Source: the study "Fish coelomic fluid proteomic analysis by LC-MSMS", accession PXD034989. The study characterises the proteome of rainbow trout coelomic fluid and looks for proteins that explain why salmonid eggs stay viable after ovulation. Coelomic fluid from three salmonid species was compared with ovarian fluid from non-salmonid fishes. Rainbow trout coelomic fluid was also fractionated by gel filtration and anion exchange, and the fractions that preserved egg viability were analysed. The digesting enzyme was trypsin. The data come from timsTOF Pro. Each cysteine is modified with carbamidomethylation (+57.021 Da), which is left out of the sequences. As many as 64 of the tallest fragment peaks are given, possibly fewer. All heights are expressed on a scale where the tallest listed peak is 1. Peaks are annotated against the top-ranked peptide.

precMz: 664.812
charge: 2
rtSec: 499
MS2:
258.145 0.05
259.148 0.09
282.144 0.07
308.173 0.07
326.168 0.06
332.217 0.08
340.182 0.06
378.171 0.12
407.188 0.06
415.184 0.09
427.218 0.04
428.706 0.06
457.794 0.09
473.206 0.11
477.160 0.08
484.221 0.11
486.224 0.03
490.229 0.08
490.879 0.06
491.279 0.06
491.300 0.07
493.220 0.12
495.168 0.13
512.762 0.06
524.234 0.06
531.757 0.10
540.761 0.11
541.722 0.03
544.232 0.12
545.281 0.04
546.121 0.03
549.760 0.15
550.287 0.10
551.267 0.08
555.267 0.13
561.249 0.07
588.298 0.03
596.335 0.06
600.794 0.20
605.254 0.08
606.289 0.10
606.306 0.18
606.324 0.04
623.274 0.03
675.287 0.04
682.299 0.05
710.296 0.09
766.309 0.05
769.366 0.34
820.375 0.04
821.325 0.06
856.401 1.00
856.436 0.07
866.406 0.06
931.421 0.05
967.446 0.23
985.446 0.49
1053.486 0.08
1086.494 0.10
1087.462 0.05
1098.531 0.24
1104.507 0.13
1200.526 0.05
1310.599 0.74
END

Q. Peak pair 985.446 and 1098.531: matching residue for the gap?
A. Subtraction gives 113.085, which matches the residue mass of leucine or isoleucine (L/I) (113.084).

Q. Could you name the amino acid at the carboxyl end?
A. Lysine (K).

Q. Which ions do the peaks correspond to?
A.
y4 491.279
y5 +D 606.306
y6 +Y 769.366
y7 +S 856.401
y7++ 428.706
y8 +E 985.446
y8++ 493.220
y9 +I 1098.531
y9++ 549.760
b9 1053.486
y2-H2O 258.145
y5-H2O 588.298
y8-H2O 967.446
y8-H2O++ 484.221
y9-H2O++ 540.761
b3-H2O 326.168
int. YDK 407.188
int. ESYD 495.168

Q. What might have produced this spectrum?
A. ETIESYDKSEK (0.99)